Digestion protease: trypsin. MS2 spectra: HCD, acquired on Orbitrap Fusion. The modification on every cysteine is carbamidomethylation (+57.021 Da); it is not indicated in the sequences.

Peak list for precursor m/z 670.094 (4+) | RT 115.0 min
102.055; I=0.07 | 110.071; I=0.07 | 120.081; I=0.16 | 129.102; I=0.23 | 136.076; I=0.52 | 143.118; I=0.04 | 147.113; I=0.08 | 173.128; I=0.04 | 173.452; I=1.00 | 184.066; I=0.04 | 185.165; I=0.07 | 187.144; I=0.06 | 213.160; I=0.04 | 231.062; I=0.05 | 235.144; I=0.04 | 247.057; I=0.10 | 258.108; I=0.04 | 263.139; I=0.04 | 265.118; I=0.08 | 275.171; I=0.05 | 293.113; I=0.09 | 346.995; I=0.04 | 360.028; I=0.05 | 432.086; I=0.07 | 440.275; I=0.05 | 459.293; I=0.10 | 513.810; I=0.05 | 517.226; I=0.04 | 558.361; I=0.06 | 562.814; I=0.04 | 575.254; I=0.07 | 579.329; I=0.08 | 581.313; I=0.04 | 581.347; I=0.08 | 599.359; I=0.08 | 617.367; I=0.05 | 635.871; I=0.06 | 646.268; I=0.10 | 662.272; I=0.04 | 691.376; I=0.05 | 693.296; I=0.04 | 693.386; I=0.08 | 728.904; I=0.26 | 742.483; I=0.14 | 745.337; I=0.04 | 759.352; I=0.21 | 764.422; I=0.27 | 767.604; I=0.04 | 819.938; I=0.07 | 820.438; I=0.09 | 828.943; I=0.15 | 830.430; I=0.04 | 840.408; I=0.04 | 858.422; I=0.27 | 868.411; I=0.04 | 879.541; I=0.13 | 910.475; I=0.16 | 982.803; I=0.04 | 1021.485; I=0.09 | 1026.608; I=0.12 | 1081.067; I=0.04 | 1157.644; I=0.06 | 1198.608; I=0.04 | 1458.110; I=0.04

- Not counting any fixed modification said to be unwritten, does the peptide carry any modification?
  No, none.

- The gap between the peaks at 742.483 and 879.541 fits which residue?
  The difference is 137.058, which corresponds to histidine (H), residue mass 137.059.

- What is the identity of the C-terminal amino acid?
  That is lysine (K).

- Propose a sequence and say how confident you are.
  DGESKEIVYEAADLMFHALVALGAK (prob. 99%)

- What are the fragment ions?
  - immonium Y, 136.076
- y15^2+, 764.422
- b8, 858.422
- y14^2+, 728.904
- y1-H2O, 129.102
- b7, 759.352
- y17^2+, 910.475
- immonium F, 120.081
- y16^2+, 828.943
- y8, 742.483
- y9, 879.541
- y10, 1026.608
- b6, 646.268
- y5, 459.293
- b9, 1021.485
- internal-YE, 293.113
- y16-H2O^2+ 13C, 820.438
- y1, 147.113
- y13^2+, 693.386
- y11^2+, 579.329
- internal-YE-CO, 265.118
- y16-H2O^2+, 819.938
- internal-IV-CO, 185.165
- immonium H, 110.071
- immonium E, 102.055
- y6, 558.361
- y12^2+, 635.871
- y11, 1157.644
- y9^2+, 440.275
- y10^2+, 513.810
- y3, 275.171
- y20^2+, 1081.067
- internal-VY, 263.139
- b5, 517.226
- internal-VY-CO, 235.144
- internal-IV, 213.160
- b8-H2O, 840.408
- a8, 830.430
- internal-AAD, 258.108

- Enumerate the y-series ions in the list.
  y1, y3, y5, y6, y8, y9, y10, y11, y12, y13, y14, y15, y16, y17 and y20.

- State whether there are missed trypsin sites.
  After K5; 1 in total.